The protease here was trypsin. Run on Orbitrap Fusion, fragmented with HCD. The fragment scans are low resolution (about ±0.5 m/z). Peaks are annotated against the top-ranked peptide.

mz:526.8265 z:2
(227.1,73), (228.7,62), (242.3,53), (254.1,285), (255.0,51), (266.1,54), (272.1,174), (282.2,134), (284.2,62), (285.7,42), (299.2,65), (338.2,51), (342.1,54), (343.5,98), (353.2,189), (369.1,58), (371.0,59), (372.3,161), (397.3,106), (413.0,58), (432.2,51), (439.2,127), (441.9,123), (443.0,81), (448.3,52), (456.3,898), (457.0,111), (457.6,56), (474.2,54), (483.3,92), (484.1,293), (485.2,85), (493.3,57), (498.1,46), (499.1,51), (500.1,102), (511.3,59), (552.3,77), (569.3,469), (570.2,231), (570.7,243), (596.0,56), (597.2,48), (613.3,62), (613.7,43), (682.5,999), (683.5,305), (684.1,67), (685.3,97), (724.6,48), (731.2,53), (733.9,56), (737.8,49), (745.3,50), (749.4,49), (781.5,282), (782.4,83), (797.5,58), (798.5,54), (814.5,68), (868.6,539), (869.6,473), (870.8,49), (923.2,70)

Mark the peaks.
y4 (456.3); y5 (569.3); y6 (682.5); y7 (781.5); y8 (868.6); y9++ (483.3); b3 (272.1); b5 (484.1); y4-NH3 (439.2); y5-NH3 (552.3); b3-H2O (254.1); b4-H2O (353.2); b5 isotope (485.2); y5 isotope (570.2); y6 isotope (683.5); y7 isotope (782.4)

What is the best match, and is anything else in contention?
SPSVLIPALR
How sure: 0.99

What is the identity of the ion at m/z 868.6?
The ion y8 gives the peak at m/z 868.6; it corresponds to the last 8 residues (SVLIPALR), charge 1+.

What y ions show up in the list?
y4, y5, y6, y7, y8 and y9.